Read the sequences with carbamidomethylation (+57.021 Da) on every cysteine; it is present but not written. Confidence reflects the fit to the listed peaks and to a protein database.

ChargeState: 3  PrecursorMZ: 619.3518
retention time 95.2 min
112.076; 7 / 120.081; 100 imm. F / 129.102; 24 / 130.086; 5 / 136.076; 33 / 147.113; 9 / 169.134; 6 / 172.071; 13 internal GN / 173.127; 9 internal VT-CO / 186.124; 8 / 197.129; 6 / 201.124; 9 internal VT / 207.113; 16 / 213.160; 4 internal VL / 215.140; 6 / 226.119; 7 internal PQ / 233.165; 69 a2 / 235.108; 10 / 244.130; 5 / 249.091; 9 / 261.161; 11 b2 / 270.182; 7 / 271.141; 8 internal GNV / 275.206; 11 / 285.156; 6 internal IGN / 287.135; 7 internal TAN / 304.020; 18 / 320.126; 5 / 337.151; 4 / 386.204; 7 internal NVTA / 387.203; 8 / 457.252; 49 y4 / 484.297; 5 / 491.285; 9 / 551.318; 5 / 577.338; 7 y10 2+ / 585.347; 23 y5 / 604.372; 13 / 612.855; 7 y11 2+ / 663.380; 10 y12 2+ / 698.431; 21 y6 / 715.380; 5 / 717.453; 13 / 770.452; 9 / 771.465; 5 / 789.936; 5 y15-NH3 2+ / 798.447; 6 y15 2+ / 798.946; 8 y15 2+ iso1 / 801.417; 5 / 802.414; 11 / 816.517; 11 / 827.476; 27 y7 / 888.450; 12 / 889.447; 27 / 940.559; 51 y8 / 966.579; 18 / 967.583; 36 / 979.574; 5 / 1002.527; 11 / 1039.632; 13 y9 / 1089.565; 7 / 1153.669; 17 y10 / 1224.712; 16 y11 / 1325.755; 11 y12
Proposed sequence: FIGNVTANVLEIKPQGR (0.99)
Modified residues: none
Calculated monoisotopic mass: 1855.0316 Da
Precursor mass error: +1.1 ppm
Intensity explained: 56%
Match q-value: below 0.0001
Protein match: Polymer-forming cytoskeletal family protein (HCBAA847_1383, A0AAI8MN37)
Protein positions: 80-96
Species: Helicobacter cinaedi
Residues whose order the peaks leave open: F1-I2, G3-V5, P14-R17
Likely also present: M[+15.9949]TAQLENAYVLLTDKK, 3+, precursor 618.66. Ions: 147.11 = y1, 249.09 = b2, 275.21 = y2, 320.13 = b3, 491.29 = y4, 717.45 = y6, 816.52 = y7

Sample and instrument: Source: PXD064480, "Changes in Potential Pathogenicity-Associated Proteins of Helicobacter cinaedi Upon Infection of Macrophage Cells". The sample was obtained from Helicobacter cinaedi CCUG 18818 = ATCC BAA-847. The sample: strain: ATCC BAA-847. Digestion was done with trypsin. Spectra from Q Exactive HF.